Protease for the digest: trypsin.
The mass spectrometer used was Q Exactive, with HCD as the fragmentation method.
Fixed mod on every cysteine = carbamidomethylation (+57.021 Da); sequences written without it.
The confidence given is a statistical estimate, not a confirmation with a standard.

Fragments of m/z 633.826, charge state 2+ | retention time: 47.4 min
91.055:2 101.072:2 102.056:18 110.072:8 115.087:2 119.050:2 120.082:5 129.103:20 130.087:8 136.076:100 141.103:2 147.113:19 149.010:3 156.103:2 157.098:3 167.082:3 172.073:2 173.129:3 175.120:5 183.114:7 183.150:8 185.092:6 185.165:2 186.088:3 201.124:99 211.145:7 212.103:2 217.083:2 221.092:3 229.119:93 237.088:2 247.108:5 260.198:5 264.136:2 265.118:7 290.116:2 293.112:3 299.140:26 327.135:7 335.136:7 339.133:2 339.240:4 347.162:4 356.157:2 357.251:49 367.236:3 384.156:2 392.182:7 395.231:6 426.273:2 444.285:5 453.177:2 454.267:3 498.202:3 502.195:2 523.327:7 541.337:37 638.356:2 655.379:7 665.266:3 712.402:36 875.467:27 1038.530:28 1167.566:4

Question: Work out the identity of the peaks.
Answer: 147.113 -> y1+, 260.198 -> y2+, 357.251 -> y3+, 444.285 -> y4+, 541.337 -> y5+, 655.379 -> y6+, 712.402 -> y7+, 875.467 -> y8+, 1038.530 -> y9+, 1167.566 -> y10+, 229.119 -> b2+, 392.182 -> b3+, 129.103 -> y1-H2O+, 130.087 -> y1-NH3+, 339.240 -> y3-H2O+, 426.273 -> y4-H2O+, 523.327 -> y5-H2O+, 638.356 -> y6-NH3+, 201.124 -> a2+, 157.098 -> internal PS-CO, 167.082 -> internal PS-H2O, 172.073 -> internal GN, 183.150 -> internal PL-CO, 185.092 -> internal PS, 211.145 -> internal PL, 212.103 -> internal NP, 221.092 -> internal YG, 265.118 -> internal EY-CO, 293.112 -> internal EY, 299.140 -> internal YY-CO, 327.135 -> internal YY, 335.136 -> internal YGN, 356.157 -> internal GNPS, 384.156 -> internal YYG, 395.231 -> internal PSPL, 498.202 -> internal YYGN, 102.056 -> imm(E), 136.076 -> imm(Y)

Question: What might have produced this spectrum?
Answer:
#1 VEYYGNPSPLK: almost certain